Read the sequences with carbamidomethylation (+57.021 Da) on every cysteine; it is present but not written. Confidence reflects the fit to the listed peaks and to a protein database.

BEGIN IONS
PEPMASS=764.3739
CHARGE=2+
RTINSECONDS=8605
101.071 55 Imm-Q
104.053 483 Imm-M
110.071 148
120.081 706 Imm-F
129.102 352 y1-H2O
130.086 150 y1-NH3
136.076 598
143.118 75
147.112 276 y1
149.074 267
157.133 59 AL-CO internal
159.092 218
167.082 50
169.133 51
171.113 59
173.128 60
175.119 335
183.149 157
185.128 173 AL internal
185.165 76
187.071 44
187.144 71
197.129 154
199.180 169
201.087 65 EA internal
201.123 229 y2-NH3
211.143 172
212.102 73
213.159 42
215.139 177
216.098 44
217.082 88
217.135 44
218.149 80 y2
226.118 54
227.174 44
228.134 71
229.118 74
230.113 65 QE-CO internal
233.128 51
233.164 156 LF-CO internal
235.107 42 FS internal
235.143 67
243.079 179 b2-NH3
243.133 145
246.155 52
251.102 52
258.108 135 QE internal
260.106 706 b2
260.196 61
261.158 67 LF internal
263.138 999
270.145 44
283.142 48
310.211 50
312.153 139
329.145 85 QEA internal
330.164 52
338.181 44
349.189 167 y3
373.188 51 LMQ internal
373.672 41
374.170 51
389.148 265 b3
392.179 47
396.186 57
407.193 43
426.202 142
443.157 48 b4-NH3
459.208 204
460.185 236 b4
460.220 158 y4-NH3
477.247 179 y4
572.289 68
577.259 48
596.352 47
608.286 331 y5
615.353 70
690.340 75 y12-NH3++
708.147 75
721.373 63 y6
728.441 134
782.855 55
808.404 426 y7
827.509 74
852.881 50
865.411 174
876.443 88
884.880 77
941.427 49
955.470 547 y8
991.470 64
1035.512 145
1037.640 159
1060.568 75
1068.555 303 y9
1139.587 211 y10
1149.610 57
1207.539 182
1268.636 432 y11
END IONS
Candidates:
  MQEALFSLMQMAK	99%
Modifications: none; Chemical formula: C66H110N16O19S3; Calculated monoisotopic mass: 1526.7295 Da; Precursor mass error: +2.4 ppm; Intensity explained: 50%; Backbone bonds with an ion: 11 of 12; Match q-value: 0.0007; Measured neutral mass: 1526.733 Da; Residues the ladder does not order: M1-Q2

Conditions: Recorded for this sample: organism: microbial mat metagenome (Epsilon- and Gammaproteobacteria); material: filamentous microbial biofilm; setting: shallow-water marine gas vent, about 3 m depth; extract: total protein, Laemmli buffer and urea, in-gel trypsin digest; method: label-free nanoLC-MS/MS, C18, Q Exactive HF, data-dependent acquisition. The enzyme used for digestion was trypsin.